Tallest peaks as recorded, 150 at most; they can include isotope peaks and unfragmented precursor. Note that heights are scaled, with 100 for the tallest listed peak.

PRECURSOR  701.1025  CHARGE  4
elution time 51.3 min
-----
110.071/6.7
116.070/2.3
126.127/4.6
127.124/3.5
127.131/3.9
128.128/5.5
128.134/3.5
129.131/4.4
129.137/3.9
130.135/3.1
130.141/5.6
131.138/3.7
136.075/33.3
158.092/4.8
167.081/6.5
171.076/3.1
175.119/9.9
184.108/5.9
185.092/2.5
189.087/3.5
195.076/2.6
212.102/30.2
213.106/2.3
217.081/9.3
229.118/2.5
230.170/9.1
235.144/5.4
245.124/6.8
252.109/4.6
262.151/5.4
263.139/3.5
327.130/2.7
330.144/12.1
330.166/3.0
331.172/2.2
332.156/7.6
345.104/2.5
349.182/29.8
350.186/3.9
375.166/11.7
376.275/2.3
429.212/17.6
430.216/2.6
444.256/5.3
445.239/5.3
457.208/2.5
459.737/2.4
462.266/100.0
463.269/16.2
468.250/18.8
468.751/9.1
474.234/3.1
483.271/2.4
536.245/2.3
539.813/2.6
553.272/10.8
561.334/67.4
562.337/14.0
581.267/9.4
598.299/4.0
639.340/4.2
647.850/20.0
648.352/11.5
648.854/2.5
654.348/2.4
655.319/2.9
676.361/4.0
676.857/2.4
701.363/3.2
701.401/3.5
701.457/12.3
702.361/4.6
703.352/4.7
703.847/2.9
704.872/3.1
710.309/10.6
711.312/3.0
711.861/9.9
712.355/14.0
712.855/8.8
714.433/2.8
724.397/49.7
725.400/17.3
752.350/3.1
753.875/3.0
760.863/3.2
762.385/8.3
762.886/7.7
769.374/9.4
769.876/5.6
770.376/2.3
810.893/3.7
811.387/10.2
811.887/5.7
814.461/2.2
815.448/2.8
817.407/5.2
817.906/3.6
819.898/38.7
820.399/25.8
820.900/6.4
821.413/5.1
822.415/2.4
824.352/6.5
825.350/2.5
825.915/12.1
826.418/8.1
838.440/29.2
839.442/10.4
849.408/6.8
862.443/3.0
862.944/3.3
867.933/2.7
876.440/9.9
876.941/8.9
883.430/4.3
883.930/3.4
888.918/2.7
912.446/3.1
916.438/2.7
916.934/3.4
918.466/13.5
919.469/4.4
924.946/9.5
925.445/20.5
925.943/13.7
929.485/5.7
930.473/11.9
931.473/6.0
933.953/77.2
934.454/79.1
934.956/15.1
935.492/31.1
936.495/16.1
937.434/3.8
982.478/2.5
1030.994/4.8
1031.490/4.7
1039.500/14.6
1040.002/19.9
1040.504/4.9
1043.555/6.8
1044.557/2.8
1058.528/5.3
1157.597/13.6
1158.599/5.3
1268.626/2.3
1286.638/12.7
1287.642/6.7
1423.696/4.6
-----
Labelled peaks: 175.119 y1, 262.151 y2, 349.182 y3, 462.266 y4, 561.334 y5, 724.397 y6, 838.440 y7, 935.492 y8, 468.250 y8²⁺, 862.443 y21³⁺, 217.081 b2, 330.166 b3, 581.267 b5, 710.309 b6, 824.352 b7, 937.434 b8, 647.850 b9²⁺, 676.361 b10²⁺, 704.872 b11²⁺, 762.385 b12²⁺, 819.898 b13²⁺, 876.440 b14²⁺, 933.953 b15²⁺, 982.478 b16²⁺, 655.319 b16³⁺, 1039.500 b17²⁺, 158.092 y1-NH3, 245.124 y2-NH3, 331.172 y3-H2O, 332.156 y3-NH3, 444.256 y4-H2O, 445.239 y4-NH3, 821.413 y7-NH3, 918.466 y8-NH3, 459.737 y8-NH3²⁺, 639.340 b9-NH3²⁺, 753.875 b12-NH3²⁺, 810.893 b13-H2O²⁺, 811.387 b13-NH3²⁺, 867.933 b14-NH3²⁺, 924.946 b15-H2O²⁺, 925.445 b15-NH3²⁺, 1030.994 b17-NH3²⁺, 189.087 a2, 553.272 a5, 184.108 int(PN-CO), 212.102 int(PN), 229.118 int(DL), 235.144 int(YV-CO), 252.109 int(NH), 263.139 int(YV), 327.130 int(DPN), 345.104 int(GGDD), 375.166 int(PNY), 474.234 int(PNYV), 714.433 int(ENLK(+229.16)), 110.071 H immonium, 136.075 Y immonium, 230.170 cleaved tag, 126.127 reporter, 127.124 reporter, 127.131 reporter, 128.128 reporter, 128.134 reporter, 129.131 reporter, 129.137 reporter, 130.135 reporter, 130.141 reporter, 131.138 reporter, 213.106 int(PN) M+1, 350.186 y3 M+1, 463.269 y4 M+1, 468.751 y8²⁺ M+1, 562.337 y5 M+1, 648.352 b9²⁺ M+1, 648.854 b9²⁺ M+2, 676.857 b10²⁺ M+1, 711.312 b6 M+1, 725.400 y6 M+1, 762.886 b12²⁺ M+1, 811.887 b13-NH3²⁺ M+1, 820.399 b13²⁺ M+1, 820.900 b13²⁺ M+2, 822.415 y7-NH3 M+1, 825.350 b7 M+1, 839.442 y7 M+1, 876.941 b14²⁺ M+1, 919.469 y8-NH3 M+1, 925.943 b15-NH3²⁺ M+1, 934.454 b15²⁺ M+1, 934.956 b15²⁺ M+2, 936.495 y8 M+1, 1031.490 b17-NH3²⁺ M+1, 1040.002 b17²⁺ M+1, 1040.504 b17²⁺ M+2
Candidate: TDLNHENLK(+229.16)GGDDLDPNYVLSSR
Chance of being right: 0.99
Modifications: a TMT 6/10/11-plex tag on K9
Elemental formula: C116[13C]4H190N33[15N]O43
Calculated monoisotopic mass: 2800.3831 Da
Bonds covered: 20 of 22
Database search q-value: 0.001
Protein match: Creatine kinase M-type (Ckm, P07310)
Taxon: Mus musculus
Residues whose order the peaks leave open: T1-D2, N4-H5

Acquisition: Organism: Mus musculus. Peptides were produced with trypsin as the protease. The experiment used Orbitrap Fusion Lumos as its mass spectrometer.